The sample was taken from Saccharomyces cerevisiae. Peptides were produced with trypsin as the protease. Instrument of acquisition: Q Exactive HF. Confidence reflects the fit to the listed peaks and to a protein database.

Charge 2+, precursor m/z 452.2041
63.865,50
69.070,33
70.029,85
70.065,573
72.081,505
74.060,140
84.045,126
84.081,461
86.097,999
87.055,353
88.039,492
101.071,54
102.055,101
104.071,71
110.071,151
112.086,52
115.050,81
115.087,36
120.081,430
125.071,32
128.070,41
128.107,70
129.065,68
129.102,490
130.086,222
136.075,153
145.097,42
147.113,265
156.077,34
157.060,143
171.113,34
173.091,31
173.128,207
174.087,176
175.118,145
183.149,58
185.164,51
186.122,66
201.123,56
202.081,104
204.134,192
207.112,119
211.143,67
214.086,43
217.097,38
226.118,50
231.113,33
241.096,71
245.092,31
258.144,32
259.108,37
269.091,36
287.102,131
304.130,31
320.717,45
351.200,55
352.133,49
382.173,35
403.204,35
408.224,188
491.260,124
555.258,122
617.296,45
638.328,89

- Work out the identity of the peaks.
  147.113 -> y1, 204.134 -> y2, 351.200 -> y3, 408.224 -> y4, 555.258 -> y5, 202.081 -> b2, 129.102 -> y1-18, 130.086 -> y1-17, 186.122 -> y2-18, 491.260 -> y5-64, 638.328 -> y6-64, 87.055 -> a1, 174.087 -> a2, 352.133 -> int FM(ox)G, 84.081 -> immonium K-17, 120.081 -> immonium F

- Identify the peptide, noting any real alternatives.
  NSFM(ox)GFGK (confidence 0.99)

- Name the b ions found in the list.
  b2.